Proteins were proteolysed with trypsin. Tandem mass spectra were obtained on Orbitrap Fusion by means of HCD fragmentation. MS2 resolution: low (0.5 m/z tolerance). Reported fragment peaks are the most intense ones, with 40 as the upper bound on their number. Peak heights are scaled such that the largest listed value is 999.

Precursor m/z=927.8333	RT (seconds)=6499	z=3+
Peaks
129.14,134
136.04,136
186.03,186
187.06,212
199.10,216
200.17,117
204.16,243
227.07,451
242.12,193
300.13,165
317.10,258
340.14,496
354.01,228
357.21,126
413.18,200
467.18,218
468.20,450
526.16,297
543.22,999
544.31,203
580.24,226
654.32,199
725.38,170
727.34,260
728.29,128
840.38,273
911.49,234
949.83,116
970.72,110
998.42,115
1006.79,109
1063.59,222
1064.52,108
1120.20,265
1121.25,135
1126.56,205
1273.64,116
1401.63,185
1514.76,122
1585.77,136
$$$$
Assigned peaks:
mz,ion
204.16,y2
317.10,y3
543.22,y5
354.01,b3
467.18,b4
580.24,b5
727.34,b6
840.38,b7
911.49,b8
1126.56,b11
1273.64,b12
1401.63,b13
1514.76,b14
1585.77,b15
949.83,b18 2+
1006.79,b19 2+
1063.59,b20 2+
1120.20,b21 2+
186.03,y2-H2O
187.06,y2-NH3
300.13,y3-NH3
526.16,y5-NH3
199.10,b2-H2O
544.31,y5 M+1
728.29,b6 M+1
Suggested sequence: TDHILFIASGAFQIAKPSDLIPELQG
Match confidence: very high
Chemical formula: C128H201N31O38 | Error: +1.1 ppm | Bonds covered: 17 of 25 | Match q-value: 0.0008 | Termini: one end was not made by the enzyme